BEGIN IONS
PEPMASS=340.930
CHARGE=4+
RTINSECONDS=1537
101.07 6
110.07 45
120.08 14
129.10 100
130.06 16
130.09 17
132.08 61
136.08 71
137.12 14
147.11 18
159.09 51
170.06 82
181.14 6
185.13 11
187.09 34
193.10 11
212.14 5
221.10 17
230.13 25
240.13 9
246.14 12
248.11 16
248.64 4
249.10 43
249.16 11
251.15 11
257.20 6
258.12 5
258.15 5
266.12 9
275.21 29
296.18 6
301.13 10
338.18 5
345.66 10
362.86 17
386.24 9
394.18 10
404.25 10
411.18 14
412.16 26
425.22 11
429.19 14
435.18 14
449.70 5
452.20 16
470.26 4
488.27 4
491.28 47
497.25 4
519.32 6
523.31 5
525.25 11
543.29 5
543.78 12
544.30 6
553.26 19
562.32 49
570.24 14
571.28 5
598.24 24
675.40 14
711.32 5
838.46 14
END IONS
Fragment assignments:
  147.11 y1 +K
  275.21 y2 +K
  404.25 y3 +E
  491.28 y4 +S
  246.14 y4(2+)
  562.32 y5 +A
  675.40 y6 +L
  838.46 y7 +Y
  488.27 y8(2+) +H
  258.12 b2 +AW
  129.10 y1-H2O
  130.09 y1-NH3
  257.20 y2-H2O
  386.24 y3-H2O
  544.30 y5-H2O
  543.29 y9-H2O(2+)
  543.78 y9-NH3(2+)
  230.13 a2
  429.19 internal-QHY
  452.20 internal-WQH
  101.07 immonium Q
  110.07 immonium H
  136.08 immonium Y
  159.09 immonium W
Assignment: AWQHYLASEKK
How sure: 0.99
Mods: none; Molecular formula: C63H93N17O17; Explained intensity: 49%; Species: Homo sapiens; Precursor neutral mass: 1359.691 Da; Residues whose order the peaks leave open: A1-W2

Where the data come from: Species sampled: Homo sapiens. The sample: extract: whole proteome; method: triplex SILAC (light/medium/heavy), basic reversed-phase fractionation, Q Exactive; silac mix: light lenalidomide 1 uM, medium lenalidomide 10 uM, heavy DMSO; fraction: 10. Protease used: trypsin. Fragment ions were generated by HCD.